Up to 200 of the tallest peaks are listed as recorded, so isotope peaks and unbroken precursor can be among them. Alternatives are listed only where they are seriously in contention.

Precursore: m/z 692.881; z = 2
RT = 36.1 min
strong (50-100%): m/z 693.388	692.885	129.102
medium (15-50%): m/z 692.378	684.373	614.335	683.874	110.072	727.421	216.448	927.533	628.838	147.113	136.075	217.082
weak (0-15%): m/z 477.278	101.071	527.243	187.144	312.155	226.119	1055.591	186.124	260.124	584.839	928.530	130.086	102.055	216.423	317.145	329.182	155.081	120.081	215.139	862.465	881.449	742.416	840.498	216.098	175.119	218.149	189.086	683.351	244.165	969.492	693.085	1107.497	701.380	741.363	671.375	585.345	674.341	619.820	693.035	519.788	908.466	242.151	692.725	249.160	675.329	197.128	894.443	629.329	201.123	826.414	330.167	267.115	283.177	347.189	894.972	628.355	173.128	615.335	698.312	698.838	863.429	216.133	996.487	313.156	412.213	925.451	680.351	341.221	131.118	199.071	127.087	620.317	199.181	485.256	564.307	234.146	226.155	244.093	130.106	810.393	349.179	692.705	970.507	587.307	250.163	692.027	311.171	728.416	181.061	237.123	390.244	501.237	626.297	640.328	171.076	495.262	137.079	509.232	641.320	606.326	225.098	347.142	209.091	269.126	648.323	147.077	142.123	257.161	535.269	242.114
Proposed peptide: ESLQSLLHSSRK
Probability: 0.99
Also possible: none found
Mods: none
Elemental formula: C58H101N19O20
Theoretical neutral mass: 1383.7470 Da
Matched intensity: 38%
Backbone bonds with an ion: 10 of 11
Protein match: Protein FAM91A1 (Fam91a1, Q3UVG3)
Protein positions: 753-764
Observed mass: 1383.747 Da
Annotation: immonium Q = 101.071, a1+ = 102.055, immonium H = 110.072, y1-H2O+ = 129.102, y1-NH3+ = 130.086, y1-H2O+ M+1 = 130.106, y1+ = 147.113, a2+ = 189.086, b2-H2O+ = 199.071, b2+ = 217.082, internal SLQ-H2O = 311.171, b3-H2O+ = 312.155, b3-H2O+ M+1 = 313.156, internal SLQ = 329.182, b3+ = 330.167, y3+ = 390.244, y4+ = 477.278, y9-NH3++ = 519.788, b5-H2O+ = 527.243, y10++ = 584.839, y10++ M+1 = 585.345, y5+ = 614.335, y5+ M+1 = 615.335, b11++ = 619.820, b11++ M+1 = 620.317, y11++ = 628.355, b6-H2O+ = 640.328, b6-NH3+ = 641.320, precursor-H2O++ = 683.874, precursor-NH3++ = 684.373, y6+ = 727.421, y7+ = 840.498, b8+ = 908.466, y8+ = 927.533, y8+ M+1 = 928.530, y9+ = 1055.591

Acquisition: The sample was sourced from Mus musculus. Experimental condition: strain: NRAS-mutated mouse melanoma cells; material: cultured melanoma cells; medium: HAM F-12 with 10% fetal bovine serum; extract: anti-ARAF immunoprecipitation, on-bead tryptic digest. Proteolytic enzyme: trypsin. The measurements used Q Exactive HF-X as the mass spectrometer and HCD for fragmentation.